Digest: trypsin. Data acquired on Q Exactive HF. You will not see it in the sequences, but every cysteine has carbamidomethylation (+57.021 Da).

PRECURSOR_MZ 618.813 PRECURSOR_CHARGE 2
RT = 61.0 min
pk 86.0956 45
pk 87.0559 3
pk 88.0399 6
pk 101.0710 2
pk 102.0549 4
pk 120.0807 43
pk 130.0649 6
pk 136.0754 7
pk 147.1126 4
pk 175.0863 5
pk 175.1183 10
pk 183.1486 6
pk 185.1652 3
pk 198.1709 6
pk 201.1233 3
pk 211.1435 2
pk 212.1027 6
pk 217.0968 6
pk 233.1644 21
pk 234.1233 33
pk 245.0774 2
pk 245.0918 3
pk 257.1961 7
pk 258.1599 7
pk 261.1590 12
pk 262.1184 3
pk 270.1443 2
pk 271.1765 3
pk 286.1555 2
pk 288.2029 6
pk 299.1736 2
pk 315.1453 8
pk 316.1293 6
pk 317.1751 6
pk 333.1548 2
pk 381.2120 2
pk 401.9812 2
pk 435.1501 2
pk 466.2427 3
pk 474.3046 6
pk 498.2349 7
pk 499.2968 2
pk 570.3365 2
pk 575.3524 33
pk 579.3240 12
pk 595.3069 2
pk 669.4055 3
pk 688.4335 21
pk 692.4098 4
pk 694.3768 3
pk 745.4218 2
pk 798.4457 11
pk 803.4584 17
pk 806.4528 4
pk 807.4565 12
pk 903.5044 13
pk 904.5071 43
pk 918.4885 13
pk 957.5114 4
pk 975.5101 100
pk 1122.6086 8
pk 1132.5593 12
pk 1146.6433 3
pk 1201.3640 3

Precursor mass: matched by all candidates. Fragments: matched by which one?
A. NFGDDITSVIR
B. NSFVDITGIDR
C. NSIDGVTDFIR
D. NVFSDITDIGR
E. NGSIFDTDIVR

NFGDDITSVIR, option A. b and y ions matched: 9 for A, 1 for B, 2 for C, 1 for D and 1 for E.

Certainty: almost certain, 99%
Fragment matches: 86.0956: immonium L/I, 87.0559: a1, 88.0399: immonium D, 120.0807: immonium F, 175.1183: y1, 234.1233: a2, 245.0918: b2-NH3, 262.1184: b2, 271.1765: y2-NH3, 288.2029: y2, 435.1501: internal-FGDD, 474.3046: y4, 575.3524: y5, 688.4335: y6, 803.4584: y7, 918.4885: y8, 957.5114: y9-H2O, 975.5101: y9
Probably co-isolated: IFAPNILQYR (2+), giving 261.1590: b2, 466.2427: y3, 579.3240: y4, 692.4098: y5, 806.4528: y6, 903.5044: y7